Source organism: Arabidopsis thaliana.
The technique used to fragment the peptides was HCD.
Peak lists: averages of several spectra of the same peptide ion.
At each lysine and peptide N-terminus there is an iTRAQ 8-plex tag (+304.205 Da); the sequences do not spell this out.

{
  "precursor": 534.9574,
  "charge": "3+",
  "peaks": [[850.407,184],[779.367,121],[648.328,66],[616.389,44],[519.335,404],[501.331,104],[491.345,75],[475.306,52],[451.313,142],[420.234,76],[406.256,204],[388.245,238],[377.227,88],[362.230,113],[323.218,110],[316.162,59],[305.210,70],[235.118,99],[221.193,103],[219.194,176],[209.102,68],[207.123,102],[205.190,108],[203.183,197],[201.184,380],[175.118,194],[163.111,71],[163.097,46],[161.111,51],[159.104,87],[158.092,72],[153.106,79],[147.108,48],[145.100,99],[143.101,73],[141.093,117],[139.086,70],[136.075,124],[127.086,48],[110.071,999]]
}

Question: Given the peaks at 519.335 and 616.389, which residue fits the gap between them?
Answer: Gap: 97.054 | Match: proline (P) | Residue mass: 97.053

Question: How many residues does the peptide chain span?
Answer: 12 residues long.

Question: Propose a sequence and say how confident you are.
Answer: TLPHAMESVTGR (prob. 99%)

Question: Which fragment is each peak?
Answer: [(110.07, "imm H"), (158.09, "y1-NH3"), (175.12, "y1"), (207.12, "int. PH-CO"), (209.10, "int. HA"), (235.12, "int. PH"), (305.21, "whole tag"), (316.16, "y3-NH3"), (377.23, "b4^2"), (406.26, "b1"), (491.35, "a2"), (501.33, "b2-H2O"), (519.34, "b2"), (616.39, "b3"), (648.33, "y6"), (779.37, "y7"), (850.41, "y8")]